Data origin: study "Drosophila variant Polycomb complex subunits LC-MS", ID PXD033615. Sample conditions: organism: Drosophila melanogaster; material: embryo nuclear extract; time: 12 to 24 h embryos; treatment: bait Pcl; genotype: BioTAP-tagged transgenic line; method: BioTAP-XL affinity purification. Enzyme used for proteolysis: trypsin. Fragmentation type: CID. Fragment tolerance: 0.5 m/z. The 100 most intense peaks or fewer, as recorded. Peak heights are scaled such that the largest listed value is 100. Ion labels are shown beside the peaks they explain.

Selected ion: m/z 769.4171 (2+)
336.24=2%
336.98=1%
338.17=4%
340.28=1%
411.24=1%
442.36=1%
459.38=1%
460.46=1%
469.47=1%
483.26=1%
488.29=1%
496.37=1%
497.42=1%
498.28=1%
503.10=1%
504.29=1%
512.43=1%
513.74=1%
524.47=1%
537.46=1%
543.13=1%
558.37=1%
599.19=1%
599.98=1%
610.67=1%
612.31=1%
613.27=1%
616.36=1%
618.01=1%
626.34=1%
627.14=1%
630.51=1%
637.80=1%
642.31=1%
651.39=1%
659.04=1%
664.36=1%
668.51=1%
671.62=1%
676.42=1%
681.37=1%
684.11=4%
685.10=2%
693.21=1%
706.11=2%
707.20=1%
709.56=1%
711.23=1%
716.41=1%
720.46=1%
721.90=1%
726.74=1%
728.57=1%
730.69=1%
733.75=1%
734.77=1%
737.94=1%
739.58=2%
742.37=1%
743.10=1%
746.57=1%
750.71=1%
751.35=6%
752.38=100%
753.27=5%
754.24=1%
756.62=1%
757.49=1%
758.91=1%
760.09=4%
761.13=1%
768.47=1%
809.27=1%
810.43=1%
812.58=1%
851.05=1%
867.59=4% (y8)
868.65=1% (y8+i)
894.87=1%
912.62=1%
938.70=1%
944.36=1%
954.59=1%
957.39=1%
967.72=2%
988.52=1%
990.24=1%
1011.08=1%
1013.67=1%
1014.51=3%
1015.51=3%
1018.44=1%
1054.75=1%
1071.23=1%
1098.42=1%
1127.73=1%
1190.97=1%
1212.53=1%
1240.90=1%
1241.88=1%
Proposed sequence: APELIFGAINYTTK - 0.90
PTMs: none | Chemical formula: C72H112N16O21 | Theoretical neutral mass: 1536.8188 Da | Precursor error: +0.6 ppm | Matched intensity: 2% | Bonds covered: 1 of 13 | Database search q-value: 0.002 | Observed mass: 1536.820 Da | Order not shown by the fragments: A1-F6, G7-K14